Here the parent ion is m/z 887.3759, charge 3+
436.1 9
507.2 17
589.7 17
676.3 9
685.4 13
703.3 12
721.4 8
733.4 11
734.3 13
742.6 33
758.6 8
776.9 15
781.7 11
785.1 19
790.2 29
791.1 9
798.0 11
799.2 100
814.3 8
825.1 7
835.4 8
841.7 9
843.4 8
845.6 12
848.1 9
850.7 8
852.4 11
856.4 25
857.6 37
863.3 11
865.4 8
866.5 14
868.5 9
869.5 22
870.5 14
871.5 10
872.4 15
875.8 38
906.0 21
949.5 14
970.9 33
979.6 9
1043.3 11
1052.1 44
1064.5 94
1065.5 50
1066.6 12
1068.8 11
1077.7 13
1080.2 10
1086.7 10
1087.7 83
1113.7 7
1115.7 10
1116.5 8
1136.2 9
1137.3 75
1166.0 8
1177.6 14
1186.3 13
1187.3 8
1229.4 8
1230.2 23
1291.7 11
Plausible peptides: {"SC(+57.02)REGIC(+57.02)GSC(+57.02)AMNIN(+0.98)GGNTLAC(+57.02)TR": 0.90}
PTMs: carbamidomethylation on C2, carbamidomethylation on C7, carbamidomethylation on C10, deamidation on N15 and carbamidomethylation on C22; Calculated monoisotopic mass: 2659.1029 Da; Bonds covered: 10 of 23; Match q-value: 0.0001; Protein: Succinate dehydrogenase [ubiquinone] iron-sulfur subunit, mitochondrial (Sdhb, Q9CQA3); Species: Mus musculus; Residues the ladder does not order: S1-I6, G8-M12, T19-L20, C22-R24
Peak labels:
436.1,y3+
507.2,y4+
676.3,b12-H2O++
685.4,b12++ or b6-H2O+
721.4,y6+
733.4,b13-H2O++
742.6,b13++
799.2,b14++
835.4,y7+
856.4,b15++
863.3,b7+
875.8,b16-H2O++
949.5,y9+
970.9,b18++
979.6,y18++
1064.5,y10+
1065.5,y10+ iso1
1077.7,b20++
1177.6,y11+
1291.7,y12+

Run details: Material from Mus musculus was analysed. Sample conditions: strain: C57BL/6J; material: soleus muscle; treatment: hypergravity. Digest: trypsin. Note that the instrument was LTQ Orbitrap Elite. Fragments were measured at unit resolution, so match them within 0.5 m/z.